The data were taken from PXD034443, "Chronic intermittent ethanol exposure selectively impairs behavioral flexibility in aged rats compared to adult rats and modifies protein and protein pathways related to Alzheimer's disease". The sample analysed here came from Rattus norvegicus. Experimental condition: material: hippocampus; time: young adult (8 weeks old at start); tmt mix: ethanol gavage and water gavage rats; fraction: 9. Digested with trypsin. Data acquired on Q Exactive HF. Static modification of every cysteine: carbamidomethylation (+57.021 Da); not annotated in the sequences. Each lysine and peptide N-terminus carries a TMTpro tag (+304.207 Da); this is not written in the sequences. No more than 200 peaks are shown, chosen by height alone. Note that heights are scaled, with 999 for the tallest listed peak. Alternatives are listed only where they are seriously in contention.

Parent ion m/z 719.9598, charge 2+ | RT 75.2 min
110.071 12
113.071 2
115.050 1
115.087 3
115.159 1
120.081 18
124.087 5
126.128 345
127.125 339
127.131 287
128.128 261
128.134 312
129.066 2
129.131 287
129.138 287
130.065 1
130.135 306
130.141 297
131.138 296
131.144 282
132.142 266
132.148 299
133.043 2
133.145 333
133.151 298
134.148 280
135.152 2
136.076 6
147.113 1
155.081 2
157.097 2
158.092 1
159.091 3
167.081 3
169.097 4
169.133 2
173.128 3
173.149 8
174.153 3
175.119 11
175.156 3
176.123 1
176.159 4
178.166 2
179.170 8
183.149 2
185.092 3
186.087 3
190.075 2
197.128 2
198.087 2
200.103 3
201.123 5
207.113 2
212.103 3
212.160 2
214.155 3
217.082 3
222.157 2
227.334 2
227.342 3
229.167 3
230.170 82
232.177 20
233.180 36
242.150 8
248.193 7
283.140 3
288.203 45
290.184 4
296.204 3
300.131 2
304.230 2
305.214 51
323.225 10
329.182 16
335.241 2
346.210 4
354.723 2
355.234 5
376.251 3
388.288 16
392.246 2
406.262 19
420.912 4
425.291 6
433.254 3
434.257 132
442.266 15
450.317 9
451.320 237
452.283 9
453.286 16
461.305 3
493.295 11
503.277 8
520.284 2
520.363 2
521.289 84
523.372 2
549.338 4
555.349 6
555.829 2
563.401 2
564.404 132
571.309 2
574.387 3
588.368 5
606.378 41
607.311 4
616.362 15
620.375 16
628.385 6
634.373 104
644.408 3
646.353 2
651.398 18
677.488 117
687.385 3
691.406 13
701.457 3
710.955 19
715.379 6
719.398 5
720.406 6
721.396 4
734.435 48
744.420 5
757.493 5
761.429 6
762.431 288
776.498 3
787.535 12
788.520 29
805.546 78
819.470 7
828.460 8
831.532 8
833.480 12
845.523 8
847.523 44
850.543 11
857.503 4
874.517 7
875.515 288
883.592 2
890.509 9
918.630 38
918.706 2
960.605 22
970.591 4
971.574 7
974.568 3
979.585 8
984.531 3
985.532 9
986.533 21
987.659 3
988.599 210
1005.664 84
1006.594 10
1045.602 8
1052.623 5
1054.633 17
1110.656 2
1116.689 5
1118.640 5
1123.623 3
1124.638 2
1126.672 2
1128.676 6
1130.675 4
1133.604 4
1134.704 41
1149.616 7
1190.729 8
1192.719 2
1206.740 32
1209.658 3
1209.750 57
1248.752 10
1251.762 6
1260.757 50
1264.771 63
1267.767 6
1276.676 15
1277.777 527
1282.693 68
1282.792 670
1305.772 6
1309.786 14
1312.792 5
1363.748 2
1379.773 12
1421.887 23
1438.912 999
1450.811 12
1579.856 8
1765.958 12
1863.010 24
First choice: ESLQLIK
Confidence: tentative, 60%
Alternatives: ESIQILK (speculative, 35%)
The I/L forms fit the peaks equally well.
Annotated peaks, assuming the first: tag reporter at 126.128, tag reporter at 127.125, tag reporter at 127.131, tag reporter at 128.128, tag reporter at 128.134, tag reporter at 129.131, tag reporter at 129.138, tag reporter at 130.135, tag reporter at 130.141, tag reporter at 131.138, tag reporter at 131.144, tag reporter at 132.142, tag reporter at 132.148, tag reporter at 133.145, tag reporter at 133.151, tag reporter at 134.148, tag reporter at 135.152, intact tag at 305.214, int SLQ at 329.182, int LQL at 355.234, a1 at 406.262, b1 at 434.257, int SLQL at 442.266, y1 at 451.320, a2 at 493.295, b2-H2O at 503.277, b2 at 521.289, y2 at 564.404, a3 at 606.378, b3-H2O at 616.362, b3 at 634.373, y3 at 677.488, parent-H2O(2+) at 710.955, a4 at 734.435, b4-H2O at 744.420, b4 at 762.431, y4-H2O at 787.535, y4-NH3 at 788.520, y4 at 805.546, a5 at 847.523, b5-H2O at 857.503, b5 at 875.515, y5 at 918.630, a6 at 960.605, b6-H2O at 970.591, b6-NH3 at 971.574, y6-H2O at 987.659, b6 at 988.599, y6 at 1005.664, parent at 1438.912